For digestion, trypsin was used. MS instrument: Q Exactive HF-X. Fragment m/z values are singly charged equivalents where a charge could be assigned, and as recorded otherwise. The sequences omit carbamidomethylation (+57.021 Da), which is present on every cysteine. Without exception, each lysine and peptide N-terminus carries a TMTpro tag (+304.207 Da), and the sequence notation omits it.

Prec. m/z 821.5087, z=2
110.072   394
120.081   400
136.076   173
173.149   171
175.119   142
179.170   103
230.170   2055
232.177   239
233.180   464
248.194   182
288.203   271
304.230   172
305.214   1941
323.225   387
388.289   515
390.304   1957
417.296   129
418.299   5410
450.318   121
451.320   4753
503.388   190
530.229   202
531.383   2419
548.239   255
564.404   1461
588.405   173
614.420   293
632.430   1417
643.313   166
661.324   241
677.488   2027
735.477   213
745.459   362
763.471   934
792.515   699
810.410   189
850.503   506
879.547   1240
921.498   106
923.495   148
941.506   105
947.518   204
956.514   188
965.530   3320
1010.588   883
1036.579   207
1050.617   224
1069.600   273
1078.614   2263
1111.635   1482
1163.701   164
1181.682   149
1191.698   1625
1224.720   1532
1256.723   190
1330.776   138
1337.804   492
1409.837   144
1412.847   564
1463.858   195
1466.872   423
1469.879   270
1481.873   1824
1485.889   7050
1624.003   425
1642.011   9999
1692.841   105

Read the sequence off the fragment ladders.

The 2+ precursor ion, m/z 821.5087, has neutral mass 1641.003 Da.

y series | from C-terminus | start H2O + H+ (19.018):
y1 451.320: +432.302 = K(+304.21)
y2 564.404: +113.084 = L/I
y3 677.488: +113.084 = L/I
y4 792.515: +115.027 = D
y5 879.547: +87.032 = S
y6 1010.588: +131.041 = M
y7 1111.635: +101.047 = T
y8 1224.720: +113.085 = L/I
Spacing between the final y ion and MH+: 417.29 = L/I with the terminal +304.21

The b series goes from the N-terminus, and its starting value is a proton (1.007):
b1 418.299: +417.292 = L/I with the terminal +304.21
b2 531.383: +113.084 = L/I
b3 632.430: +101.047 = T
b4 763.471: +131.041 = M
b5 850.503: +87.032 = S
b6 965.530: +115.027 = D
b7 1078.614: +113.084 = L/I
b8 1191.698: +113.084 = L/I
What remains between the final b ion and the whole peptide (MH+, less water)? 432.30 = K(+304.21)

The peptide IITMSDLIK is the match, with a theoretical mass of 1641.003 Da. These steps cannot tell L from I.

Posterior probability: 0.99
Fragment ions: 305.214 (tag ion), 390.304 (a1), 418.299 (b1), 451.320 (y1), 503.388 (a2), 531.383 (b2), 564.404 (y2), 614.420 (b3-H2O), 632.430 (b3), 677.488 (y3), 735.477 (a4), 745.459 (b4-H2O), 763.471 (b4), 792.515 (y4), 850.503 (b5), 879.547 (y5), 947.518 (b6-H2O), 965.530 (b6), 1010.588 (y6), 1050.617 (a7), 1078.614 (b7), 1111.635 (y7), 1163.701 (a8), 1191.698 (b8), 1224.720 (y8), 1642.011 (precursor)